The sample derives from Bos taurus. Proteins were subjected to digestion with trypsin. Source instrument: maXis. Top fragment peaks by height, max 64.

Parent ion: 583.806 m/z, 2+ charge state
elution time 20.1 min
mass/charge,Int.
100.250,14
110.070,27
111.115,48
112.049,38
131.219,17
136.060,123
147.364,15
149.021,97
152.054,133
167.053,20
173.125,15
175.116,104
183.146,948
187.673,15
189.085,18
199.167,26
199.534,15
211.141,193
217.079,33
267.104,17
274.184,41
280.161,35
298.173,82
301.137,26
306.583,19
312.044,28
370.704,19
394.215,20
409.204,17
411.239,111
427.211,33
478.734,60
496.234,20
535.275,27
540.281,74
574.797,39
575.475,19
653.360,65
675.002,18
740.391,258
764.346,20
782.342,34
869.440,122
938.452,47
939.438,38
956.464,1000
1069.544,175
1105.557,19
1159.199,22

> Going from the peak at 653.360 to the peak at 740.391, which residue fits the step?
The match is serine (S): gap 87.031, residue mass 87.032.

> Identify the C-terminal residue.
Arginine, written R.

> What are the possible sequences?
PISESLEHVR [firm, 99%]

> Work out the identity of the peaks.
110.07 = H immonium, 175.12 = y_1, 183.15 = a_2, 189.09 = int SE-CO, 211.14 = b_2, 217.08 = int SE, 267.10 = int EH, 274.18 = y_2, 280.16 = b_3-H2O, 298.17 = b_3, 370.70 = y_6²⁺, 394.22 = y_3-NH3, 409.20 = b_4-H2O, 411.24 = y_3, 427.21 = b_4, 478.73 = y_8²⁺, 496.23 = b_5-H2O, 535.28 = y_9²⁺, 540.28 = y_4, 574.80 = precursor-H2O²⁺, 653.36 = y_5, 740.39 = y_6, 869.44 = y_7, 938.45 = y_8-H2O, 939.44 = y_8-NH3, 956.46 = y_8, 1069.54 = y_9

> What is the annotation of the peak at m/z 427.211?
That's b_4 at m/z 427.211, in other words the first 4 residues (PISE), charge 1+.

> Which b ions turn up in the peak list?
b2, b3 and b4.

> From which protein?
Sperm acrosome membrane-associated protein 1 (SPACA1, Q2YDG7), residues 111 to 120.

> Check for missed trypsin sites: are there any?
Zero.